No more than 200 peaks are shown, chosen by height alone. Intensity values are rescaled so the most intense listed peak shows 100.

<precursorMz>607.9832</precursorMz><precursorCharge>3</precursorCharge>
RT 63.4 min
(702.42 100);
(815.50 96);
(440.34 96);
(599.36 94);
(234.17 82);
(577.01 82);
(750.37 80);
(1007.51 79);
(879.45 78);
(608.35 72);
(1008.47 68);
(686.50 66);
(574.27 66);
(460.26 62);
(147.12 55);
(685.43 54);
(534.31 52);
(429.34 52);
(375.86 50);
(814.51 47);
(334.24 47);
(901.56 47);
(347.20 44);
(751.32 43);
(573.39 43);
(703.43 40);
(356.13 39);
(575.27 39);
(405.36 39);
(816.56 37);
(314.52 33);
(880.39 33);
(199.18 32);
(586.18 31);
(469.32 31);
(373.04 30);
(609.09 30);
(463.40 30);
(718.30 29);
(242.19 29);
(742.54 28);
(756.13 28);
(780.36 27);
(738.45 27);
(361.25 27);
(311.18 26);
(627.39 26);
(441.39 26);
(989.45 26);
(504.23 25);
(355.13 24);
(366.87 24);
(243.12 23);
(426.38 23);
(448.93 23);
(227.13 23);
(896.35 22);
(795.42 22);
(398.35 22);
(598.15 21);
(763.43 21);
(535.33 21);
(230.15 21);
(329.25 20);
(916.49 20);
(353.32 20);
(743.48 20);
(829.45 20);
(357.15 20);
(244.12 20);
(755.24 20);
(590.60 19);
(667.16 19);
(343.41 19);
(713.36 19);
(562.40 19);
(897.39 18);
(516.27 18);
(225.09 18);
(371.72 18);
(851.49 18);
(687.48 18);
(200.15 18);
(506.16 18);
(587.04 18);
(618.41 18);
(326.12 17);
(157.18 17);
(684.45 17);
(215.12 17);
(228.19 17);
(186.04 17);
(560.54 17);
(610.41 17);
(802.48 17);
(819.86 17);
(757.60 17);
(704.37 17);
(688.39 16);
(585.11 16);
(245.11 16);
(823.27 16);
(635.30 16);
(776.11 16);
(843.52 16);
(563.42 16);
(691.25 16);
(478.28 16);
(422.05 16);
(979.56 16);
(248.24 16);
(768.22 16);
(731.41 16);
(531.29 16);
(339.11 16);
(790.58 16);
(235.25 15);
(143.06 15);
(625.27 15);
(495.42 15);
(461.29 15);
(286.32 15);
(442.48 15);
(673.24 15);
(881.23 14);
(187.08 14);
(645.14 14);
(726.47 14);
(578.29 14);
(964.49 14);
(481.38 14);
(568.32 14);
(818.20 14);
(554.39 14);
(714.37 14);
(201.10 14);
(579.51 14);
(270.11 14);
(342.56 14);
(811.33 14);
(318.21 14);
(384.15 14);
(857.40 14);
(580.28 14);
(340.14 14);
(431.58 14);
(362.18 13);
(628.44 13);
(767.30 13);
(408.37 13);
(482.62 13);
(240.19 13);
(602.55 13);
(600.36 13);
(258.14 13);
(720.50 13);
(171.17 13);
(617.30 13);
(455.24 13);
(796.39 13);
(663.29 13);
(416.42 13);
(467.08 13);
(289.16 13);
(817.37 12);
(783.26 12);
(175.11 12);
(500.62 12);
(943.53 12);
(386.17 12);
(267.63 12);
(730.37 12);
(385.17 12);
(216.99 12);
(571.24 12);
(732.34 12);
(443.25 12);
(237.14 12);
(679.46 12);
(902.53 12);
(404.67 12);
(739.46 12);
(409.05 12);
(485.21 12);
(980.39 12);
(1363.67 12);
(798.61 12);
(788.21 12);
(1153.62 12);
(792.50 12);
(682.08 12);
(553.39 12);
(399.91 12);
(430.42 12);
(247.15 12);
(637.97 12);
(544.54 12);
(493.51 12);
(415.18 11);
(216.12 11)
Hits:
- [Delta:H(2)C(2)]-LGHAETDEQLQNIISK, 85%
- none of these, 15%
Monoisotopic mass: 1820.9268 Da | Precursor mass error: +0.5 ppm | Intensity explained: 29% | Bonds covered: 13 of 15 | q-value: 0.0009 | Observed mass: 1820.928 Da | Order not fixed by the main ion series: L1-H3
Labelled peaks: 147.12 y1 | 234.17 y2 | 329.25 y3-H2O | 334.24 b3 | 347.20 y3 | 375.86 b7(2+) | 405.36 b4 | 440.34 b8(2+) | 460.26 y4 | 461.29 y4 iso1 | 504.23 b9(2+) | 516.27 b5-H2O | 534.31 b5 | 535.33 b5 iso1 | 574.27 y5 | 617.30 b6-H2O | 635.30 b6 | 682.08 b12(2+) | 684.45 y6-H2O | 702.42 y6 | 703.43 y6 iso1 | 738.45 b13(2+) | 750.37 b7 | 751.32 b7 iso1 | 815.50 y7 | 816.56 y7 iso1 | 879.45 b8 | 880.39 b8 iso1 | 943.53 y8 | 1007.51 b9

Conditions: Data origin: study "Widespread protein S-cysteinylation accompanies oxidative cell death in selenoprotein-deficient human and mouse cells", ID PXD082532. Species in the dataset: Homo sapiens and Mus musculus. Conditions of this sample: extract: in-gel tryptic digest. Proteins were proteolysed with trypsin. The peptide ions were fragmented by HCD; the mass spectrometer was Orbitrap Fusion Lumos. Fragment m/z values are accurate only to about 0.5.